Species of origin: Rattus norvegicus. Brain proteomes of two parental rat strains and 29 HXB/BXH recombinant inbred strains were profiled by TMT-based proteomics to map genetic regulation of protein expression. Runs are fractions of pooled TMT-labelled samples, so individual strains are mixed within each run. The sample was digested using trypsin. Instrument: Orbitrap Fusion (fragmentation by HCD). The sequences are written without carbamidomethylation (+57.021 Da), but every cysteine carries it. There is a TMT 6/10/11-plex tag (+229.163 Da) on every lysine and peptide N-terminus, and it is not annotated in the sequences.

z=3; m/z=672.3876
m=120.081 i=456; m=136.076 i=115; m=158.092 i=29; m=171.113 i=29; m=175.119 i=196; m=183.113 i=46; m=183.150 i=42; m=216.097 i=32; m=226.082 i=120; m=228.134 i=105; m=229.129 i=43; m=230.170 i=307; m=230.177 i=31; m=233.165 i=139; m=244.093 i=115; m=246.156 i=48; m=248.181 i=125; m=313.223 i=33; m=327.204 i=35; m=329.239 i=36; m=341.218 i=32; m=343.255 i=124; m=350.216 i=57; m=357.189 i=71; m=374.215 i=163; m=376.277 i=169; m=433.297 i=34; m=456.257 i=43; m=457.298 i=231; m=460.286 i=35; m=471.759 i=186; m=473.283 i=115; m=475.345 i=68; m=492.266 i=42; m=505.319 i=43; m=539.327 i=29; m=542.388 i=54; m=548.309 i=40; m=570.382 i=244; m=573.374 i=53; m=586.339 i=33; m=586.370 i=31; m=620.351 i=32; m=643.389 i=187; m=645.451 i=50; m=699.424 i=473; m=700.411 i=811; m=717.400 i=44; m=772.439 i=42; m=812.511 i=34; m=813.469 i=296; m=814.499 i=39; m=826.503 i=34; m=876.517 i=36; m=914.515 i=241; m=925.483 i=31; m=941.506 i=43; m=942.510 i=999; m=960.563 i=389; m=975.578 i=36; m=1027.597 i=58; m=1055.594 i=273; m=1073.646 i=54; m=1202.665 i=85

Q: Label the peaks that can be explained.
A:
- 175.119: y1 +R
- 246.156: y2 +A
- 374.215: y4 +GA
- 473.283: y5 +V
- 586.370: y6 +L
- 643.389: y7 +G
- 700.411: y8 +G
- 960.563: y10 +FI
- 1073.646: y11 +I
- 343.255: b1 +L
- 457.298: b2 +N
- 570.382: b3 +L
- 699.424: b4 +E
- 813.469: b5 +N
- 942.510: b6 +E
- 1055.594: b7 +I
- 1202.665: b8 +F
- 158.092: y1-17
- 229.129: y2-17
- 357.189: y4-17
- 456.257: y5-17
- 925.483: b6-17
- 542.388: a3
- 914.515: a6
- 1027.597: a7
- 171.113: IG internal
- 216.097: EN-28 internal
- 226.082: EN-18 internal
- 228.134: NL internal
- 244.093: EN internal
- 327.204: GGLV internal
- 341.218: IGGL internal
- 120.081: Imm-F
- 230.170: intact tag

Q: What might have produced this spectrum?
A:
1) LNLENEIFIGGLVGAAR	99%

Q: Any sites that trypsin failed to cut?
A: It has none.

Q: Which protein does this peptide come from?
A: Contactin-associated protein 1 (Cntnap1, P97846), residues 296 to 312.